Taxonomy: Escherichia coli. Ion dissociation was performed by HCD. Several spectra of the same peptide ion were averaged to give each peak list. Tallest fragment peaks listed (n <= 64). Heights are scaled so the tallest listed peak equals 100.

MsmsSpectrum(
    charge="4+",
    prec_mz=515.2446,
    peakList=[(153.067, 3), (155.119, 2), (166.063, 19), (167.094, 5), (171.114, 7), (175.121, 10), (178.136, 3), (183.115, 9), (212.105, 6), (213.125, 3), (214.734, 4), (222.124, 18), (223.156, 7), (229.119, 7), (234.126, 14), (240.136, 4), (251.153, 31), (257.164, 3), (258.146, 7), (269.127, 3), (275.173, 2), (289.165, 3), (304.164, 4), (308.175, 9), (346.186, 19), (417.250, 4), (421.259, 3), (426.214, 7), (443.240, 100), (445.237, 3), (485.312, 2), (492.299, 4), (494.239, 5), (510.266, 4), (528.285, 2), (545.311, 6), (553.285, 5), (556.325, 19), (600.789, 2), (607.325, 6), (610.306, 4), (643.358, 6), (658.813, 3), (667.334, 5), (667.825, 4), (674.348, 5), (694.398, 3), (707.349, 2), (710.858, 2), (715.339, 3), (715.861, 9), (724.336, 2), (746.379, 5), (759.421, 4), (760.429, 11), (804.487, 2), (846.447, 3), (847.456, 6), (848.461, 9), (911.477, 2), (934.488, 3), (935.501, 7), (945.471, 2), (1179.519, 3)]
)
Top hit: IHGLADCM[+15.9949]QGEMISLPGNR [55%] / IHGLADCMQGEM[+15.9949]ISLPGNR [45%]
Matched peaks for the first candidate: 443.240 y4; 251.153 b2; 556.325 y5; 346.186 y3; 222.124 y4 2+; 175.121 y1; 308.175 b3; 426.214 y4-NH3; 171.114 int GL; 223.156 a2; 643.358 y6; 607.325 b6; 304.164 b6 2+; 492.299 b5; 269.127 int PGN; 289.165 y2; 421.259 b4